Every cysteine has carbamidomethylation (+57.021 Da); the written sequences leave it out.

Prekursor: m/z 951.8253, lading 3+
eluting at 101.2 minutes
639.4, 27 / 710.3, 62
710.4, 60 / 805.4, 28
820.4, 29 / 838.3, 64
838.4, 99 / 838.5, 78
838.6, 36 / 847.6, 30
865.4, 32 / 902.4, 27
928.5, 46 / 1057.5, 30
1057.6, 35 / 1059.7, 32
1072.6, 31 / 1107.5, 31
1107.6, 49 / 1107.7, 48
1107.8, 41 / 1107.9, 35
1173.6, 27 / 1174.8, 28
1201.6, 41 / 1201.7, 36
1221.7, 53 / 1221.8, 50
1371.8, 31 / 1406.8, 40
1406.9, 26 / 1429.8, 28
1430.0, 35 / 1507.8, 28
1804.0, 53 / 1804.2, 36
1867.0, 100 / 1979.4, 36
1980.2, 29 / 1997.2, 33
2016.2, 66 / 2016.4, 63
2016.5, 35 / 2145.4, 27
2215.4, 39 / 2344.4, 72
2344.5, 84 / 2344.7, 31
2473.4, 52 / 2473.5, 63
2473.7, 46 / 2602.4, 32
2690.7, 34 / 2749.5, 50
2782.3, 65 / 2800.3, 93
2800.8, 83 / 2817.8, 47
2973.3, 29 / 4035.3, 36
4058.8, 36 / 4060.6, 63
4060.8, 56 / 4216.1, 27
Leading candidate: SAPHEVLLVIDATTGQNGVIQAEEFSK
Estimated confidence: 99%
Mods: none
Intensity explained: 30%
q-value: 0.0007
Protein match: Signal recognition particle receptor FtsY (ftsY, Q6MTB9)
Observed mass: 2852.454 Da
Order not fixed by the main ion series: S1-L8, V9-I10, A12-T13, G15-Q16, V19-I20, F25-K27
Explained peaks:
| m/z | ion |
|---|---|
| 639.4 | y5 |
| 710.3 | y6 |
| 820.4 | y7-H2O |
| 838.4 | y7 |
| 847.6 | b8 |
| 902.4 | b18^2+ |
| 1059.7 | b10 |
| 1072.6 | b21^2+ |
| 1107.6 | y10 |
| 1174.8 | b11 |
| 1221.7 | y11 |
| 1406.8 | y13 |
| 1429.8 | b14-H2O |
| 1507.8 | y14 |
| 1804.0 | b18 |
| 2016.2 | b20 |
| 2215.4 | b22 |
| 2344.5 | b23 |
| 2473.5 | b24 |

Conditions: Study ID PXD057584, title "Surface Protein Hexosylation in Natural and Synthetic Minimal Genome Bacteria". The study covers Mycoplasmoides genitalium G37 and Mycoplasma mycoides subsp. capri str. GM12. The digest was prepared with trypsin. Instrument = LTQ Orbitrap Velos Pro. Expect fragment mass errors of up to 0.5 m/z.